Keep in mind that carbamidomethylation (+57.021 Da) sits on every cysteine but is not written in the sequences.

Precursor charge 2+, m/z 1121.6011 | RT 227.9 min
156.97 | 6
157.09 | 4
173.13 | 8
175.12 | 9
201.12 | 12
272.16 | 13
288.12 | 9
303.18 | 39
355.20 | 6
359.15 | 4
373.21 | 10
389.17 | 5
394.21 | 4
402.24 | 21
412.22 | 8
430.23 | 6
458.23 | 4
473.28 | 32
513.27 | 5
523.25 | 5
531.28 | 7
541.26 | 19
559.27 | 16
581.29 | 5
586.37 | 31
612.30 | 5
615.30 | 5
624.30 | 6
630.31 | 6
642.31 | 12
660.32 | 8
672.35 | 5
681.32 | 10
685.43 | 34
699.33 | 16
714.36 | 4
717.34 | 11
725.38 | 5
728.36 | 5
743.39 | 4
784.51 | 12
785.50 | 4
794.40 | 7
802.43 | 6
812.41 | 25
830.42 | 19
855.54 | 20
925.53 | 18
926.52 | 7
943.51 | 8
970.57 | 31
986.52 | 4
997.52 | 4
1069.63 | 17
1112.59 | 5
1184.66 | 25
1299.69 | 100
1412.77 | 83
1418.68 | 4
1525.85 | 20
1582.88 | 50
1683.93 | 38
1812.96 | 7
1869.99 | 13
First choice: SLATGETGLIDDVDAVVLAVGAR
Certainty: very high
Not ruled out: -
Elemental formula: C96H164N26O35
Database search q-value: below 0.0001
Precursor neutral mass: 2241.188 Da
Order not fixed by the main ion series: S1-L2, A15-V16, G21-A22
Explained peaks: 1299.69 y13; 1412.77 y14; 1582.88 y16; 303.18 y3; 1683.93 y17; 685.43 y7; 473.28 y5; 970.57 y10; 586.37 y6; 1184.66 y12; 812.41 b9-18; 402.24 y4; 1525.85 y15; 855.54 y9; 541.26 b6-18; 830.42 b9; 1069.63 y11; 699.33 b8-18; 559.27 b6; 272.16 b3; 1869.99 y19; 201.12 b2; 642.31 b7-18; 717.34 b8; 373.21 b4; 288.12 int TGE; 175.12 y1; 943.51 b10; 660.32 b7; 412.22 b5-18; 173.13 a2; 531.28 a6; 1812.96 y18; 430.23 b5; 355.20 b4-18; 802.43 a9; 1112.59 p-18^2+; 389.17 int TGET

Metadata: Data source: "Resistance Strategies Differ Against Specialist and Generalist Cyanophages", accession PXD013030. Sample details: organism: Synechococcus; treatment: uninfected. The enzyme used for digestion was trypsin. The fragmentation method was HCD, and the measurements were made on Q Exactive.